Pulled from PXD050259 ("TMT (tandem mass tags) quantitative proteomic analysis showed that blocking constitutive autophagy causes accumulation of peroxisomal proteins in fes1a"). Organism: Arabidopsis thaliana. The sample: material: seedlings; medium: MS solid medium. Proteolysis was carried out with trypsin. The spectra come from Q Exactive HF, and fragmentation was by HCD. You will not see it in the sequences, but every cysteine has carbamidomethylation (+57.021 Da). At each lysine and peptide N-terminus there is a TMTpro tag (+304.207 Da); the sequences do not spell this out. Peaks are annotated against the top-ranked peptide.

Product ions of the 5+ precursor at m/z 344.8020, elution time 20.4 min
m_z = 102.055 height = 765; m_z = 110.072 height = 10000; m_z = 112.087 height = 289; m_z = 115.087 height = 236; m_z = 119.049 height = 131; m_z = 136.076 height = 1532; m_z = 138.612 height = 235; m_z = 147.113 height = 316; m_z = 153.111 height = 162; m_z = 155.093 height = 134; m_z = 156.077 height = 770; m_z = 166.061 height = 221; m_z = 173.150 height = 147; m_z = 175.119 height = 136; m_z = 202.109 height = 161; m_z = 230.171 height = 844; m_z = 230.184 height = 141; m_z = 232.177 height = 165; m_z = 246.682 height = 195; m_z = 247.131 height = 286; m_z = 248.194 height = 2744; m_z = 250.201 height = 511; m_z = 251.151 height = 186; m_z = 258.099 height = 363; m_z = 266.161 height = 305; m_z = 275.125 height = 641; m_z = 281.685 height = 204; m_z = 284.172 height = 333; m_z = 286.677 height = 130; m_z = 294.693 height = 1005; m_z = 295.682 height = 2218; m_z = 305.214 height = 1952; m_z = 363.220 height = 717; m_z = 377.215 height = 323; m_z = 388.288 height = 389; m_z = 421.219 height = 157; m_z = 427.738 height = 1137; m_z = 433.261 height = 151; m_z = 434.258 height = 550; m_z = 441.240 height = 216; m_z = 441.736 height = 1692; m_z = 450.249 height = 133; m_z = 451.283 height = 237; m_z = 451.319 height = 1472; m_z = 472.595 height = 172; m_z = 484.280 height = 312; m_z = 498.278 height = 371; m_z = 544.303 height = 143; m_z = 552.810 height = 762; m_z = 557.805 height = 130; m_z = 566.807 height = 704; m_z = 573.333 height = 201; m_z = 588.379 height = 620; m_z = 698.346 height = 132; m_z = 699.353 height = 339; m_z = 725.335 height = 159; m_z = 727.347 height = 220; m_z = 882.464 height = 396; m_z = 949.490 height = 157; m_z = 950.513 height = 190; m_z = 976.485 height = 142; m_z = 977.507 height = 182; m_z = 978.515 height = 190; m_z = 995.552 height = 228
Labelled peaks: 451.319 y1; 588.379 y2; 294.693 y2^2; 363.220 y3^2; 434.258 b1; 295.682 b2^2; 377.215 b3^2; 882.464 b4; 441.736 b4^2; 995.552 b5; 498.278 b5^2; 566.807 b6^2; 573.333 b2-NH3; 286.677 b2-H2O^2; 978.515 b5-NH3; 557.805 b6-H2O^2; 247.131 int. HH-CO; 251.151 int. IH; 275.125 int. HH; 102.055 imm E; 110.072 imm H; 112.087 imm R-NH3; 136.076 imm Y; 305.214 whole tag
Candidate: ERYEIHHK
Conf.: near certain, 99%
Modified residues: only the fixed ones
Formula: C65[13C]14H124N18[15N]4O20
Precursor error: +1.3 ppm
Share of listed intensity explained: 66%
Cleavages seen: 7 of 7
Residues the ladder does not order: none